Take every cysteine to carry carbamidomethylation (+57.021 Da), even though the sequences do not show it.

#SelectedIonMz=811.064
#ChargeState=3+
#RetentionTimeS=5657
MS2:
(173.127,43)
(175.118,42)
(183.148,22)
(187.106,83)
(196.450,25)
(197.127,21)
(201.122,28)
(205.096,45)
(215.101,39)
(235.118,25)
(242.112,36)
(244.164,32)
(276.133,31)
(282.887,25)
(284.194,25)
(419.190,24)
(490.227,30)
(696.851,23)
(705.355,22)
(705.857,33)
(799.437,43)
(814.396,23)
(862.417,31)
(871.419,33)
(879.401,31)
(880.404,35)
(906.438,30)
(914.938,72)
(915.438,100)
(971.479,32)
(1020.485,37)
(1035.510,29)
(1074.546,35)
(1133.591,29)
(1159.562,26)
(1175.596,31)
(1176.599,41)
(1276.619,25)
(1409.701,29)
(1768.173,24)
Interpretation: DVFGAISGTSSPHTSSTPNINSVR
Assignment confidence: probable, 90%
Close rivals: none close
Chemical formula: C102H163N31O38
Calculated monoisotopic mass: 2430.1775 Da
Intensity explained: 66%
Backbone bonds with an ion: 11 of 23
Source protein: Dedicator of cytokinesis 9 (DOCK9, A0A671W2J5)
Neutral mass: 2430.170 Da
Order not shown by the fragments: D1-V2, G8-S11, P12-H13, S15-T17, P18-V23
Matched peaks:
internal IS-CO: 173.127
y1: 175.118
a2: 187.106
internal IS: 201.122
internal FG: 205.096
b2: 215.101
internal PH: 235.118
internal FGA: 276.133
b4: 419.190
b5: 490.227
y13++: 705.355
y13++ isotope: 705.857
y7: 799.437
y17-H2O++: 862.417
y17++: 871.419
y18++: 914.938
y18++ isotope: 915.438
y19++: 971.479
y21++: 1035.510
y10: 1074.546
y11: 1175.596
y11 isotope: 1176.599
y13: 1409.701

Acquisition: Organism(s): Sparus aurata. Sample conditions: material: skin mucus; treatment: repeated net-handling. Enzyme: trypsin. Note that the instrument was Q Exactive.